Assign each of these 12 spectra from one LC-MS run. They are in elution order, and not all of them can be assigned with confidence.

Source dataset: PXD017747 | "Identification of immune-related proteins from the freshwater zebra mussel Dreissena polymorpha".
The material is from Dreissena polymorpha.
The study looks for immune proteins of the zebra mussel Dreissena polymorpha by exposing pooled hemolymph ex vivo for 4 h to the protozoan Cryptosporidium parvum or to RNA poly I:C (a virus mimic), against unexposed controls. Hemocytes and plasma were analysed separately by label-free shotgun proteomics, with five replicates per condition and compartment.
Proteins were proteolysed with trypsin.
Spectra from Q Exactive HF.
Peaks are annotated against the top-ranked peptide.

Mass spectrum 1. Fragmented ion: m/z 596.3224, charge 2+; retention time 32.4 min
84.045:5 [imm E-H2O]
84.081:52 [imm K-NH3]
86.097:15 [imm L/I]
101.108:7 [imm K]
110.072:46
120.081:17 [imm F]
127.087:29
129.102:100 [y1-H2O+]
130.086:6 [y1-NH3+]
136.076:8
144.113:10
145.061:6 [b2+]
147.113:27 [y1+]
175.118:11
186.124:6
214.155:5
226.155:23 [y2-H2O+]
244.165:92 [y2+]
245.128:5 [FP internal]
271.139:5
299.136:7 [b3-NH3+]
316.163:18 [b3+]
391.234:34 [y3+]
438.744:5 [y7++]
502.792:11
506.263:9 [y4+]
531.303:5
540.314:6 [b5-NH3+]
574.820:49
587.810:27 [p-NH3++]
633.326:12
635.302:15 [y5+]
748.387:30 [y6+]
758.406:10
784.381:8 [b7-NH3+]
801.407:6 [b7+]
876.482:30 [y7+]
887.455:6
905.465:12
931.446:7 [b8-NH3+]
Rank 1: SGK[Carbamyl]KLEDFPK 0.60 or [Carbamyl]-SGKKLEDFPK 0.30
The fragments leave the site open.

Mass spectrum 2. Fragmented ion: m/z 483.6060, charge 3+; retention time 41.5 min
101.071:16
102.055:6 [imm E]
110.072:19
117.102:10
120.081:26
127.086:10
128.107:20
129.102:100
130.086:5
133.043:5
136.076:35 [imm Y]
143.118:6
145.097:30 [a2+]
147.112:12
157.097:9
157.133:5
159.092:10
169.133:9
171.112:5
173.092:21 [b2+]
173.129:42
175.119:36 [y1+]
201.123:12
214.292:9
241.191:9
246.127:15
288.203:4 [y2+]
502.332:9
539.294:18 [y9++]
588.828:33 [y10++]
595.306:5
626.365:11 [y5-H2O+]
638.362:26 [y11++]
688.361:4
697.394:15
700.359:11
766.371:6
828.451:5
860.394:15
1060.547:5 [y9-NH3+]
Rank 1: TAVVYGRGEINIR as its M+1 isotope 0.90

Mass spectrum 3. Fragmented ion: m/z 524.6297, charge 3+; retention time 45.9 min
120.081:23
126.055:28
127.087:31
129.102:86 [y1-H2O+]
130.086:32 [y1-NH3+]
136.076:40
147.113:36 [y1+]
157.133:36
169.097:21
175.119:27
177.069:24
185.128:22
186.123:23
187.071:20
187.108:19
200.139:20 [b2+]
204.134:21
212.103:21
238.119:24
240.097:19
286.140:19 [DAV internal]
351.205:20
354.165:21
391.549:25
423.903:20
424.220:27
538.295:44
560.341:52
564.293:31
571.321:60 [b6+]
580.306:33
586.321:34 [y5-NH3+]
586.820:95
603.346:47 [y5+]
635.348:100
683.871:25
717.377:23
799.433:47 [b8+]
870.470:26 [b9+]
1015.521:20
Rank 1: KANSGLIDAVGEVK[Carbamyl]K 0.40 or anything else 0.60

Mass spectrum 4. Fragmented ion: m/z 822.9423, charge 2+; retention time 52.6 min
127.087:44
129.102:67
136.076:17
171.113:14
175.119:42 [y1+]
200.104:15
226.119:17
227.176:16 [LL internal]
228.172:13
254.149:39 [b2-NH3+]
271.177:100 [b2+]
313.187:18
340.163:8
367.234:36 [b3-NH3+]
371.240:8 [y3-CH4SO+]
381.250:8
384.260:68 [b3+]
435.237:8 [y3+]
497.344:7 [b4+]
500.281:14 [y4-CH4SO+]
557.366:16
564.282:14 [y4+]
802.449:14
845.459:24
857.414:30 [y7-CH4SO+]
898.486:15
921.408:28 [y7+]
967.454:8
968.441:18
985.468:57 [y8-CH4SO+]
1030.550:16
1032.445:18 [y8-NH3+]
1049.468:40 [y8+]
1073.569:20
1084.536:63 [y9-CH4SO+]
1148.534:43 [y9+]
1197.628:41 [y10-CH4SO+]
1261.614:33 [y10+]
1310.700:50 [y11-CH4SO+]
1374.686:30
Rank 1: VK[Carbamyl]LLVQNQDEM[Oxidation]IR 0.75 or [Carbamyl]-VKLLVQNQDEM[Oxidation]IR 0.10
The fragments leave the site open.

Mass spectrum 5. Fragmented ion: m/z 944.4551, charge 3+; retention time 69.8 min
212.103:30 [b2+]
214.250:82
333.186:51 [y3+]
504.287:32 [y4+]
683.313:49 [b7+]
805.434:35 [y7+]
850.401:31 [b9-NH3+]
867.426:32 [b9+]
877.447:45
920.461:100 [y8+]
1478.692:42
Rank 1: NPATGQNLATTLQGTNDDVDMAVK[Carbamyl]SAR 0.40 or anything else 0.60

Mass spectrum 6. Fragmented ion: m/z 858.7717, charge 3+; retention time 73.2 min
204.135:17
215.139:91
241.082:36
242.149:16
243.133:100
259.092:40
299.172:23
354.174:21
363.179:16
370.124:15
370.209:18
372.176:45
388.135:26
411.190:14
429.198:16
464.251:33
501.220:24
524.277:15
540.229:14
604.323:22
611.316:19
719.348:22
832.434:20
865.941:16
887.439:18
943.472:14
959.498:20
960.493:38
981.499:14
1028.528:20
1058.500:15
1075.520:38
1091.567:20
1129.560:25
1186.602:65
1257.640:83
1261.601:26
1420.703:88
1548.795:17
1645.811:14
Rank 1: unassigned

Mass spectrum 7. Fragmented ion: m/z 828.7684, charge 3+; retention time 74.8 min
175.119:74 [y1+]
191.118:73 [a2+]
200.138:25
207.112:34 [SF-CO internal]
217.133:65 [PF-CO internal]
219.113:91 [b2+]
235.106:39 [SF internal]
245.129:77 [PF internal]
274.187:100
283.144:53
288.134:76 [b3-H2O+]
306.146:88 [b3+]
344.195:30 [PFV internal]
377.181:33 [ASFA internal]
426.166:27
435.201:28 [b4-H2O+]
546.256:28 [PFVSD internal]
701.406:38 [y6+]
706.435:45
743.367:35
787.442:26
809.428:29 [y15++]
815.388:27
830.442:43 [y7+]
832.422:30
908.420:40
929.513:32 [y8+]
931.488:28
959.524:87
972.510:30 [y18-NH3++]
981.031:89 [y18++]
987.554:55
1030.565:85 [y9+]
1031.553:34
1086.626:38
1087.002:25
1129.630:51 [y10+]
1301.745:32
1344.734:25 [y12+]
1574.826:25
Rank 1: FASFAPFVSDASKVTVEGNALK[Carbamyl]R 0.80 or anything else 0.20

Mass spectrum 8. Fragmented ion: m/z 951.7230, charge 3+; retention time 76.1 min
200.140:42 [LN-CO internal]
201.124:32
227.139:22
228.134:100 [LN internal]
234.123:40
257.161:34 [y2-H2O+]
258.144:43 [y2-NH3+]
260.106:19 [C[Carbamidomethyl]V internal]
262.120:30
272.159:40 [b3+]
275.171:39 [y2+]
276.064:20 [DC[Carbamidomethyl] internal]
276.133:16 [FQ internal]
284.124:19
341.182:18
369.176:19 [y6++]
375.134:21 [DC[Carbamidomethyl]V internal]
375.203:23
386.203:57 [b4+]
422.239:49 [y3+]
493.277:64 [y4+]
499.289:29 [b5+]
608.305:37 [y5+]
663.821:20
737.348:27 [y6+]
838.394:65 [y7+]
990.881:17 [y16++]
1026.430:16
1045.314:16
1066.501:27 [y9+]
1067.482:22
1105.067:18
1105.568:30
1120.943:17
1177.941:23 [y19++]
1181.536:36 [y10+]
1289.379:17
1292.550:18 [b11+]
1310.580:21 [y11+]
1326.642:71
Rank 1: SALNIDC[Carbamidomethyl]VMQC[Carbamidomethyl]NDEDDLTEDAFQK with a sodium ion in place of a proton (+21.982 Da); the site is not settled 0.90

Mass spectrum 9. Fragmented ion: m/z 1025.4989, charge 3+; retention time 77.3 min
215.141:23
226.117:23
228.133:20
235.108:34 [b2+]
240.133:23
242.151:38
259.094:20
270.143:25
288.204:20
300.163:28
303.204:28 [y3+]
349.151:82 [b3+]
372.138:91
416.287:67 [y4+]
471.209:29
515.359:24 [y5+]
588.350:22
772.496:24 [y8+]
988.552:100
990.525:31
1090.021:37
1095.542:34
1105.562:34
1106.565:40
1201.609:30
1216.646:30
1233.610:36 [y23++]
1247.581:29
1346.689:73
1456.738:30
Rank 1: AYNMQEYSDRGATIQEDISEASVVIGVK as its M+1 isotope 0.90

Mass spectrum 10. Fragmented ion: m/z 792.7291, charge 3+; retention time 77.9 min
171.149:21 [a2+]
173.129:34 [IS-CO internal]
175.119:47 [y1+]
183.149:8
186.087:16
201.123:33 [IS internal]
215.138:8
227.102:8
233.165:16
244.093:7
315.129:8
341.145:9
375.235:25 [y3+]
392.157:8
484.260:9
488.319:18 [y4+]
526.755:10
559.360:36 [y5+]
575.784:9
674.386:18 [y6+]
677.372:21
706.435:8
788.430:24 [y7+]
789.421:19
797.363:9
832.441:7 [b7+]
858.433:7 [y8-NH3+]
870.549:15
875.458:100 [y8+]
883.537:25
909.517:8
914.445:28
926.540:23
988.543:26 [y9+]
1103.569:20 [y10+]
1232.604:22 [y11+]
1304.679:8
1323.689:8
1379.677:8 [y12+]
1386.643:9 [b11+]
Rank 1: VVKPFM[Oxidation]NYFEDISNDALSIR as its M+2 isotope 0.95

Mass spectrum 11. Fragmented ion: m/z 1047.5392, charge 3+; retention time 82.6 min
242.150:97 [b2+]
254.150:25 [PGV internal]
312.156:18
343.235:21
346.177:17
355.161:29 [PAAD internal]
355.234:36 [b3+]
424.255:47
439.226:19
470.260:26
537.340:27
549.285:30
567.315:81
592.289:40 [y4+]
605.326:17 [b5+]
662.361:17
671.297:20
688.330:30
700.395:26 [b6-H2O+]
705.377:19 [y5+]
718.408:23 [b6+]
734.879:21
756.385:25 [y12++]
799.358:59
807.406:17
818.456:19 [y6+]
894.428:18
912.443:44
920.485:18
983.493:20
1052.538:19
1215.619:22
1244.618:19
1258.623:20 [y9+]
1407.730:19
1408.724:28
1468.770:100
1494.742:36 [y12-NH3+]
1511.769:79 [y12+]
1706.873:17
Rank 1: LQLYSIPAADTSQQLPGVYNYLINC[Carbamidomethyl]K[Carbamyl]K 0.25 or LQLYSIPAADTSQQLPGVYNYLINC[Carbamidomethyl]KK[Carbamyl] 0.10 or anything else 0.65
The fragments leave the site open.

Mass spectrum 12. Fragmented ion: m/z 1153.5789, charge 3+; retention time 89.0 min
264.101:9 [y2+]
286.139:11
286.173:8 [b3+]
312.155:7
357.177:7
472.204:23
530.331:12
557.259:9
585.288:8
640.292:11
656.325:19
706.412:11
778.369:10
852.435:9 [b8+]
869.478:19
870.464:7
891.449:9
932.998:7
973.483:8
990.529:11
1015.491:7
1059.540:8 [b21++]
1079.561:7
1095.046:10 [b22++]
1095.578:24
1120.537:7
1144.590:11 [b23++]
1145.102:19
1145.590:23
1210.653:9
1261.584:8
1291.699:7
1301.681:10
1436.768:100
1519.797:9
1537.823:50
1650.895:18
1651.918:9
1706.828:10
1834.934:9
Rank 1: TAIVIGHC[Carbamidomethyl]PEGGQQGSLNKAVAVIAEYLESVNM as its M+3 isotope 0.35 or TAIVIGHC[Carbamidomethyl]PEGGQQGSLNKAVAVIAEYLESVN[Deamidated]M as its M+2 isotope 0.20 or anything else 0.45
Either deamidation, or the instrument picked a heavier isotope.